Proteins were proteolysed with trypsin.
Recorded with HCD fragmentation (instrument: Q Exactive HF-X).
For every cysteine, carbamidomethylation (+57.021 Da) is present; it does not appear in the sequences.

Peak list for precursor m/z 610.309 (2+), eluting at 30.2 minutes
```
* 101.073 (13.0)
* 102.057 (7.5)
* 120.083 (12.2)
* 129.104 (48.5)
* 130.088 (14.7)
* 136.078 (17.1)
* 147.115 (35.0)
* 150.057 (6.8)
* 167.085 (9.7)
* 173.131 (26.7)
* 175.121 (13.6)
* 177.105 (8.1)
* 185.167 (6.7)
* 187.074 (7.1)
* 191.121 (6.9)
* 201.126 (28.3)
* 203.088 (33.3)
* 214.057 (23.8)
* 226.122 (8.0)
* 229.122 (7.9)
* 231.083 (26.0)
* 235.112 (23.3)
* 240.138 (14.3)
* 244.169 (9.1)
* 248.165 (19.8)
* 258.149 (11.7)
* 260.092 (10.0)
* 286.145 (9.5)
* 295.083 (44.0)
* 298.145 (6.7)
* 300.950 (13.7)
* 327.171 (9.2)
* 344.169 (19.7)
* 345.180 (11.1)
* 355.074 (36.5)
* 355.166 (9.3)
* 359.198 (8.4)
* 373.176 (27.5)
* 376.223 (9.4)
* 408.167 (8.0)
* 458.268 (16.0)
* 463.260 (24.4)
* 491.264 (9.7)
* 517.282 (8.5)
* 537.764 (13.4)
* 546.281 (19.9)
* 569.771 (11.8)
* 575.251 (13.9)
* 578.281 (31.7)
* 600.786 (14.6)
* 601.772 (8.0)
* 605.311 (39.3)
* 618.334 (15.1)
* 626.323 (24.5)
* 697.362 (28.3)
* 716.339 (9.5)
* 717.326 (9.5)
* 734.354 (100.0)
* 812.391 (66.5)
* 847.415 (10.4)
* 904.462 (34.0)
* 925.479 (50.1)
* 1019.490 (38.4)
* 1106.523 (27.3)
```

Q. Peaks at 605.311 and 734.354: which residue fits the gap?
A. That is a gap of 129.043, so it matches glutamate (E) (residue mass 129.043).

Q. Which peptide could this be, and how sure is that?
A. LSDGIENTNTR
ID confidence: 0.99

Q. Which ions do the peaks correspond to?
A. 102.06 imm(E) | 173.13 a2 | 175.12 y1 | 201.13 b2 | 260.09 internal SDG | 286.15 internal DGI | 298.15 b3-H2O | 345.18 a4 | 355.17 b4-H2O | 373.18 b4 | 491.26 y4 | 605.31 y5 | 716.34 y6-H2O | 717.33 y6-NH3 | 734.35 y6 | 812.39 b8-H2O | 904.46 y8 | 1019.49 y9 | 1106.52 y10

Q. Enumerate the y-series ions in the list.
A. y1, y4, y5, y6, y8, y9 and y10.